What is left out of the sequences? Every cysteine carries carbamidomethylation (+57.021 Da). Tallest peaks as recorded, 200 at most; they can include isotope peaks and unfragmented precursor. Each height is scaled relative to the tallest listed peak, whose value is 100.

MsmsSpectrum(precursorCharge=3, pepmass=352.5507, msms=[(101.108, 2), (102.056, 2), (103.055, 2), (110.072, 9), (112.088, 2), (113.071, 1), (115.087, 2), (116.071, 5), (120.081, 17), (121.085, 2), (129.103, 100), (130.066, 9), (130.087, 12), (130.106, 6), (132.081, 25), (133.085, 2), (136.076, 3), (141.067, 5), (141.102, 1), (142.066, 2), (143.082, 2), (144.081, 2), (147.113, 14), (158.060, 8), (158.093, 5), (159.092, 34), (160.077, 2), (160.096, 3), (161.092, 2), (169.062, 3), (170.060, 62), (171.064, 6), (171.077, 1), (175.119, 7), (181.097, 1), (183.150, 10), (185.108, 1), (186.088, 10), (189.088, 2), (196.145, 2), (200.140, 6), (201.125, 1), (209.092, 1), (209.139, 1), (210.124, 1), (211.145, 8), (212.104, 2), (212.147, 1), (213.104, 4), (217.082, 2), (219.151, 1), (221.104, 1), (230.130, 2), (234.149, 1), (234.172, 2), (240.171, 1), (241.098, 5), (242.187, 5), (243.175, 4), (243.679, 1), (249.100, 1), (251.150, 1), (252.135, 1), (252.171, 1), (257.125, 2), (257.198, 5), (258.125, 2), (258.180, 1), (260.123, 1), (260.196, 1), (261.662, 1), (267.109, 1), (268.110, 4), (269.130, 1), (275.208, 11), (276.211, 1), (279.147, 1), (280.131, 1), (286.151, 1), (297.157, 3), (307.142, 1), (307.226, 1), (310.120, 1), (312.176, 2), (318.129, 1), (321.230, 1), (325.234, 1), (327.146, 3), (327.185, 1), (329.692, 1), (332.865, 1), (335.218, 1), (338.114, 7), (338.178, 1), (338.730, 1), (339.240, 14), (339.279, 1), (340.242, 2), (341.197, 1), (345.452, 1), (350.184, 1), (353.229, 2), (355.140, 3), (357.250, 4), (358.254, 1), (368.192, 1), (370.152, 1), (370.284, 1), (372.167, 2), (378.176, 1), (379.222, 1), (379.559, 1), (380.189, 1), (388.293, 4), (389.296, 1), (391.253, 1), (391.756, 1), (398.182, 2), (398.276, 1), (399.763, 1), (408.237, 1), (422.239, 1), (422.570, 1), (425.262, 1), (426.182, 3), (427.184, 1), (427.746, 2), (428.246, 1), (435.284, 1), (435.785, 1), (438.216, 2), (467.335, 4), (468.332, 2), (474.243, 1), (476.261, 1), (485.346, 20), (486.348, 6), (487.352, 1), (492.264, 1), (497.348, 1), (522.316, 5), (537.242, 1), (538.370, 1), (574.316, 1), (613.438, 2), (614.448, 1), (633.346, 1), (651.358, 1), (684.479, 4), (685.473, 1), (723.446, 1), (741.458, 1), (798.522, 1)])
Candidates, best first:
- WANAKPLKK	99%
PTMs: none
Elemental formula: C50H82N14O11
Monoisotopic mass: 1054.6287 Da
Intensity explained: 45%
Cleavages seen: 8 of 8
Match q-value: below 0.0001
From protein: Hyaluronan/mRNA-binding protein domain-containing protein (NCU00225, Q7RZY6)
Observed mass: 1054.630 Da
Stretches of unproven order: none
Fragment ions: immonium K (101.108), y(1)-18 (129.103), y(1)-17 (130.087), y(1)-18 13C (130.106), y(1) (147.113), immonium W (159.092), immonium W 13C (160.096), a(2) (230.130), y(4)^2+ (243.175), y(4)^2+ 13C (243.679), int ANA (257.125), y(2)-18 (257.198), b(2) (258.125), y(2)-17 (258.180), y(2) (275.208), y(2) 13C (276.211), b(5)^2+ (286.151), y(5)^2+ (307.226), int KPL (339.240), int KPL 13C (340.242), b(3)-17 (355.140), y(3)-18 (370.284), b(3) (372.167), y(3) (388.293), y(3) 13C (389.296), y(7)-17^2+ (391.253), y(7)-17^2+ 13C (391.756), y(7)^2+ (399.763), b(4)-17 (426.182), b(4)-17 13C (427.184), y(8)^2+ (435.284), y(4)-18 (467.335), y(4) (485.346), y(4) 13C (486.348), y(4) 13C2 (487.352), y(5) (613.438), y(6) (684.479), y(7) (798.522)

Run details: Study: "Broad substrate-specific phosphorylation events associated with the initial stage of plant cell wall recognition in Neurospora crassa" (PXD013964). Source species: Neurospora crassa. Mycelia lysed, reduced, alkylated, trypsin digested, C18 desalted; 200 µg peptides enriched for phosphopeptides by Fe3+-NTA IMAC; label-free LC-MS/MS on Q Exactive (HF) for global and phospho-proteome. Experimental condition: strain: FGSC 2489; genotype: wild type; medium: Vogel's salts, pre-grown on 2% sucrose; treatment: D-xylose; dose: 2 mM; time: 2 minute. The peptides result from digestion with trypsin.